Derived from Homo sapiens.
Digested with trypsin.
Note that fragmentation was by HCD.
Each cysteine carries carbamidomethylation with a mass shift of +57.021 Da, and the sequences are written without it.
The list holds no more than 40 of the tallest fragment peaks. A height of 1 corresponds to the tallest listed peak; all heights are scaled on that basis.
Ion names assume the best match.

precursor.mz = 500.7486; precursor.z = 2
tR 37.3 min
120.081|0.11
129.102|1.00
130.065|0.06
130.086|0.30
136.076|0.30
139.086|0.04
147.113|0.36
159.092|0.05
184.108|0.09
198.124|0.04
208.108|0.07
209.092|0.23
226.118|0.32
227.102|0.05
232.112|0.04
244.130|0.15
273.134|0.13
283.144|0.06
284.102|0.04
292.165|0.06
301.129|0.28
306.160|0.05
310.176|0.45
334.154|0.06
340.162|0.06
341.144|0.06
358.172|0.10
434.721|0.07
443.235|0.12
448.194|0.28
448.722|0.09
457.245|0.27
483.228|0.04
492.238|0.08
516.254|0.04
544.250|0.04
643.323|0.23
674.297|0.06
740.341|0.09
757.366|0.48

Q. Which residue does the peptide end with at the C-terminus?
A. Lysine (K)

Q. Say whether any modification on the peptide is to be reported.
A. The answer is no.

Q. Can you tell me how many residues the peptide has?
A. Peptide length = 7 residues.

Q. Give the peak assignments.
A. 147.113: y1 +K, 310.176: y2 +Y, 457.245: y3 +F, 643.323: y4 +W, 757.366: y5 +N, 443.235: y6 2+ +K, 244.130: b2 +DK, 358.172: b3 +N, 544.250: b4 +W, 129.102: y1-H2O, 130.086: y1-NH3, 292.165: y2-H2O, 740.341: y5-NH3, 434.721: y6-NH3 2+, 226.118: b2-H2O, 227.102: b2-NH3, 340.162: b3-H2O, 341.144: b3-NH3, 674.297: b5-NH3, 516.254: a4, 492.238: precursor-NH3 2+, 273.134: int(NW-CO), 301.129: int(NW), 306.160: int(WF-CO), 334.154: int(WF), 120.081: F immonium, 136.076: Y immonium, 159.092: W immonium

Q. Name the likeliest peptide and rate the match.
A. DKNWFYK
ID confidence: 0.99

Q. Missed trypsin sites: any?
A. The chain stayed uncut after K2, which makes 1.

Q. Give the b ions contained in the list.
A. b2, b3 and b4.

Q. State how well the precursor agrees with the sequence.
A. Compared with the calculated m/z (500.7480), the error amounts to +1.2 ppm.